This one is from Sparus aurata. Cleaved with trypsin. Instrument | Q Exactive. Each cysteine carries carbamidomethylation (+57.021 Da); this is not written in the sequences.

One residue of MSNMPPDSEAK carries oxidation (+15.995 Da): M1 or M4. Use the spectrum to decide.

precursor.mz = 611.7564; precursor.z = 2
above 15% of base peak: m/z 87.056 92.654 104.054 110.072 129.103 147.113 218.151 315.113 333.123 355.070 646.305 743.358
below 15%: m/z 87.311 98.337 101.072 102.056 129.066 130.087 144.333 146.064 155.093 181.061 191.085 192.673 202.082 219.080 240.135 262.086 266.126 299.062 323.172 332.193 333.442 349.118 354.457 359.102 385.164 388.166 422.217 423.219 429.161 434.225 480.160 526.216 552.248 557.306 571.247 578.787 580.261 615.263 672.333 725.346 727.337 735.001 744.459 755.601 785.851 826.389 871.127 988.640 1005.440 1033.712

So it is M4: MSNM(ox)PPDSEAK. For b2 at 219.080 and b3 at 333.123, M4 gives a match and placement on M1 gives none.

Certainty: 0.98
Peak identities: {"743.358": "y7", "333.123": "b3", "87.056": "N immonium", "646.305": "y6", "104.054": "M immonium", "147.113": "y1", "129.103": "y1-H2O", "218.151": "y2", "315.113": "b3-H2O", "262.086": "internal-NM(ox)", "266.126": "y5-H2O++", "480.160": "b4", "130.087": "y1-NH3", "434.225": "y4", "725.346": "y7-H2O", "349.118": "internal-SNM(ox)", "526.216": "internal-PPDSE", "219.080": "b2", "202.082": "internal-SN", "191.085": "a2", "429.161": "internal-PDSE", "102.056": "E immonium"}